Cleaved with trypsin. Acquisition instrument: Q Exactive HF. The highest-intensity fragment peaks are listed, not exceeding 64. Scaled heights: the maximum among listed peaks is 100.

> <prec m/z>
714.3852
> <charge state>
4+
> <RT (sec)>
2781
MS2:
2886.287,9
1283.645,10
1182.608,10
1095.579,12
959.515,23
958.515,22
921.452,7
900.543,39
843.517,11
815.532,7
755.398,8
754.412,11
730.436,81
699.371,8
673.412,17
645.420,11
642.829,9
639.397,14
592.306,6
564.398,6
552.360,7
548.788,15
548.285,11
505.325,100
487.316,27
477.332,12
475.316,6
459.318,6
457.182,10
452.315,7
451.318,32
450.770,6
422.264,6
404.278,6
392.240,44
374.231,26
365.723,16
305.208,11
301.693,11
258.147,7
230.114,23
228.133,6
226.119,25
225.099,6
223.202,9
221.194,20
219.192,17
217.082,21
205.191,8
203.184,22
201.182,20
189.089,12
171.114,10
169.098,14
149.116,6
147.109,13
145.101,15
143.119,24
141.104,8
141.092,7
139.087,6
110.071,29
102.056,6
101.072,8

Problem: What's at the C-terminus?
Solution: K, that is, lysine.

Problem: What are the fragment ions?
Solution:
101.072  Imm-Q
102.056  Imm-E
110.071  Imm-H
169.098  internal-PA
171.114  internal-GL
217.082  internal-SE
225.099  internal-SH
226.119  internal-PAG
228.133  internal-GLG
230.114  internal-TQ
305.208  cleaved tag
392.240  b1
451.318  y1
457.182  internal-HGFD
477.332  a2
487.316  b2-H2O
505.325  b2
548.285  y7++
552.360  y2
639.397  y3
645.420  a4
673.412  b4
730.436  b5
754.412  y4
843.517  b6
900.543  b7
921.452  y14++
958.515  y6
959.515  y6 13C
1095.579  y7
1182.608  y8
1283.645  y9

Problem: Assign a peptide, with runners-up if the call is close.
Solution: (itraq8)-SLPAGLGLSETQITSHGFDSTK(itraq8) - confident, 99%

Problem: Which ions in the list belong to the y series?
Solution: y1, y2, y3, y4, y6, y7, y8, y9 and y14.

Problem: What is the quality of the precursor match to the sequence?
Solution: Calculated m/z: 714.3906; error: -7.6 ppm.

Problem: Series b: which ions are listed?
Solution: b1, b2, b4, b5, b6 and b7.